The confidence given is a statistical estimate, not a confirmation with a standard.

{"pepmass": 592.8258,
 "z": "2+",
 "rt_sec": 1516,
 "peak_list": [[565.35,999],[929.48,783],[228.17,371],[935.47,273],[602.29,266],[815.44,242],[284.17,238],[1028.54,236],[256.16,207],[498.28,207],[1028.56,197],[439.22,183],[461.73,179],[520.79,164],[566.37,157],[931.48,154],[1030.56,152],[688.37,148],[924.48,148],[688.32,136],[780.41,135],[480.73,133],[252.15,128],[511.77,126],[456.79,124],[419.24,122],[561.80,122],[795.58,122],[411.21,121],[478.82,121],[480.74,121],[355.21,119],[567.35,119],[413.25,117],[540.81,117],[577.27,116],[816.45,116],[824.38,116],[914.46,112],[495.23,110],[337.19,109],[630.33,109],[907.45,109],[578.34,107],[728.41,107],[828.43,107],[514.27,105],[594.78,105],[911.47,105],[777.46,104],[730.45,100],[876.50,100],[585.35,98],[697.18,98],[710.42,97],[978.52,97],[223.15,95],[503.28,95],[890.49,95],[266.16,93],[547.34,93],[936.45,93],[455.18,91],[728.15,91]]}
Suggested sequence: (cam)-VVNSYPLAHK
Chance of being right: 80%
Also possible: none in contention
Marked peaks: 228.17 a_2, 256.16 b_2, 284.17 y_2, 355.21 y_3, 565.35 y_5, 602.29 b_5-H2O, 728.41 y_6, 815.44 y_7, 911.47 y_8-H2O, 929.48 y_8, 1028.56 y_9

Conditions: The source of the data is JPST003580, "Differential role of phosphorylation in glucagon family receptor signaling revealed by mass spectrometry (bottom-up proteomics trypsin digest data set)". Organism: Homo sapiens. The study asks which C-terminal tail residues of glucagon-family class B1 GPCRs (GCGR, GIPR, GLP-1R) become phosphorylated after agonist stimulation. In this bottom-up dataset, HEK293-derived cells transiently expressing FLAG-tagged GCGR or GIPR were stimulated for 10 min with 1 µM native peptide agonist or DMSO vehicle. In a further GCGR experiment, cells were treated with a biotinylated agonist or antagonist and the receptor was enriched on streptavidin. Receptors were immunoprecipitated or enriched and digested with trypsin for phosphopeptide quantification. Peptides were produced with trypsin as the protease.